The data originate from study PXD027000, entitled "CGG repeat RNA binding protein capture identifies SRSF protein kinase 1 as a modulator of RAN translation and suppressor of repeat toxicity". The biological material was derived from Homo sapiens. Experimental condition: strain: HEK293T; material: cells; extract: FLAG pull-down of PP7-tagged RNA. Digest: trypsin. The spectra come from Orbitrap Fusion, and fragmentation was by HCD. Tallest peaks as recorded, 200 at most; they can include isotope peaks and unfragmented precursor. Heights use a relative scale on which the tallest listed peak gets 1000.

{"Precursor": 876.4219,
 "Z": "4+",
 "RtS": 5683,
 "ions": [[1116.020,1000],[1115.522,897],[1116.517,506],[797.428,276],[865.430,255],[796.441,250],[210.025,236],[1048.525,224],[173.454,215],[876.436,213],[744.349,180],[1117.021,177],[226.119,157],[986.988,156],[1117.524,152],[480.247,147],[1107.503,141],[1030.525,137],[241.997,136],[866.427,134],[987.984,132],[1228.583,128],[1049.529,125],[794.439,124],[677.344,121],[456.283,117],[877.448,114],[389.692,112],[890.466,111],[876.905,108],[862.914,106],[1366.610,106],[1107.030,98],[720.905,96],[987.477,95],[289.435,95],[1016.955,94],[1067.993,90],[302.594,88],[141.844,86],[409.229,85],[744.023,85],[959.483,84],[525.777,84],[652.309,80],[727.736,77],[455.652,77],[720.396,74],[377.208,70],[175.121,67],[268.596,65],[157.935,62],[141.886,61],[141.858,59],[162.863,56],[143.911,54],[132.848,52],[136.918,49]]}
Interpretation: LHNFHQLSAPQPC(cam)FTFSHPNR(+6)DPMIDNNR(+6)
ID confidence: fairly confident, 90%
Calculated mass: 3501.6610 Da | Mass error: -0.7 ppm | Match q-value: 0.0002 | Source protein: Protein arginine N-methyltransferase 5 (PRMT5, O14744) | Location: 506-534 | Taxon: Homo sapiens | Neutral mass: 3501.658 Da
Identified fragments:
m/z 1116.020: y18^2 M+1
m/z 1115.522: y18^2
m/z 1116.517: y18^2 M+2
m/z 865.430: y7
m/z 1048.525: b9
m/z 1117.021: y18^2 M+3
m/z 986.988: y16^2
m/z 480.247: b8-H2O^2
m/z 1030.525: b9-H2O
m/z 866.427: y7 M+1
m/z 1049.529: b9 M+1
m/z 677.344: y11^2
m/z 890.466: b7
m/z 862.914: y14^2
m/z 1107.030: y18-NH3^2
m/z 409.229: y3
m/z 744.023: y18^3
m/z 959.483: b8-H2O